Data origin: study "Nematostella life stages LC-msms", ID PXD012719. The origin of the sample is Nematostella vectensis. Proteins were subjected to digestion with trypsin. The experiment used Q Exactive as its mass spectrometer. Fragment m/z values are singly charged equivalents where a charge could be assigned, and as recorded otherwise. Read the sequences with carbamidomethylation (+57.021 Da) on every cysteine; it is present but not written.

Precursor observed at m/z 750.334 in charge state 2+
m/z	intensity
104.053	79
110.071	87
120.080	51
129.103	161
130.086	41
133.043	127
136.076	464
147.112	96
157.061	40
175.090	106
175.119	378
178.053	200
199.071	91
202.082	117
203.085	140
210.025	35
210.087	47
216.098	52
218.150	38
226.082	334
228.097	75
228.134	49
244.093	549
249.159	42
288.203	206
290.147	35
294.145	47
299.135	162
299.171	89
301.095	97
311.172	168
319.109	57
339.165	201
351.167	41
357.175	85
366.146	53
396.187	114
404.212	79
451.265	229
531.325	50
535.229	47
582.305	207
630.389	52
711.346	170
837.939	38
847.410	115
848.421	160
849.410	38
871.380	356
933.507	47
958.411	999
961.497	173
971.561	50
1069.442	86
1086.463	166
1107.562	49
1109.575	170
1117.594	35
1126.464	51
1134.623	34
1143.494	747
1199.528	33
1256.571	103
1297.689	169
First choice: ENLGQSCEMYIR (99%)
Calculated monoisotopic mass: 1498.6544 Da | Matched intensity: 64% | Bonds covered: 10 of 11 | Species: Nematostella vectensis
Peak identities: 958.411 [y7] | 1143.494 [y9] | 244.093 [b2] | 136.076 [imm(Y)] | 175.119 [y1] | 871.380 [y6] | 226.082 [b2-H2O] | 451.265 [y3] | 582.305 [y4] | 288.203 [y2] | 339.165 [b3-H2O] | 711.346 [y5] | 1086.463 [y8] | 133.043 [imm(C(cam))] | 396.187 [b4-H2O] | 1256.571 [y10] | 299.171 [internal LGQ] | 1069.442 [y8-NH3] | 357.175 [b3] | 104.053 [imm(M)] | 216.098 [a2] | 1126.464 [y9-NH3] | 228.134 [internal NL] | 535.229 [y8-NH3++]